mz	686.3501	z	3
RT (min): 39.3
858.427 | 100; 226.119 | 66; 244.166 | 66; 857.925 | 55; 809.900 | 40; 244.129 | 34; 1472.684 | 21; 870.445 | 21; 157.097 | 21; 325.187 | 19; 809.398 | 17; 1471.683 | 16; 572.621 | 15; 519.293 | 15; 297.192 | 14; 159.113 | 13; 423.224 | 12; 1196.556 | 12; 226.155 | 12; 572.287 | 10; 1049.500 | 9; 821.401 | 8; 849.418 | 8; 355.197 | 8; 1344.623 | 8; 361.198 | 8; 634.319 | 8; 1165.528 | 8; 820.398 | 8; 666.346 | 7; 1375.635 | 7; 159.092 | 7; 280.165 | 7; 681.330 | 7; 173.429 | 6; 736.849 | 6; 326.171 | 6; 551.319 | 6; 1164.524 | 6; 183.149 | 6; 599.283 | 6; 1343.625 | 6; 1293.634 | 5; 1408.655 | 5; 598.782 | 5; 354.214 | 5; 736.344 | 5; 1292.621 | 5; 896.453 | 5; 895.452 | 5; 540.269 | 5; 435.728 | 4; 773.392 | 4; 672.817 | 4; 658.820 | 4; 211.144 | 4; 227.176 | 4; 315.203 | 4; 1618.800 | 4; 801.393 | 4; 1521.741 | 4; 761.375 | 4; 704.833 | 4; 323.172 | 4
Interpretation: GVSVPPLDKDTQWDFQPK
Probability: 0.99
Other candidates: none
PTMs: none
Elemental formula: C94H141N23O29
Precursor error: +0.9 ppm
Cleavages seen: 11 of 17
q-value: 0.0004
Protein match: V-type proton ATPase catalytic subunit A (Q39442)
Location: 124-141
Stretches of unproven order: G1-V2, P6-D8, T11-Q12, F15-Q16, P17-K18
Fragment assignments: b2 at 157.097; W immonium at 159.092; internal PL-CO at 183.149; internal PL at 211.144; b3-H2O at 226.119; y2-H2O at 226.155; b3 at 244.129; y2 at 244.166; b4-H2O at 325.187; internal PLD at 326.171; y3-H2O at 354.214; y3-NH3 at 355.197; internal PPLD at 423.224; y4 at 519.293; internal PPLDK at 551.319; y5 at 634.319; internal PPLDKD at 666.346; y13²⁺ at 809.398; y6 at 820.398; y14-NH3²⁺ at 849.418; y14²⁺ at 857.925; y14²⁺ M+1 at 858.427; y8 at 1049.500; y9 at 1164.524; y9 M+1 at 1165.528; y10 at 1292.621; y10 M+1 at 1293.634

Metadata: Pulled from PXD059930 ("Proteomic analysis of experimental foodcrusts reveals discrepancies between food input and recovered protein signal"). Foodcrust extracted in 6 M GuHCl, reduced/alkylated (TCEP/CAA), SP3 bead clean-up, trypsin digestion, C18 ZipTip desalting; nanoLC C18 on Orbitrap Fusion, positive mode DDA top12, HCD. Protein digestion was performed with trypsin. Fragmentation was carried out by HCD, with Orbitrap Fusion as the instrument.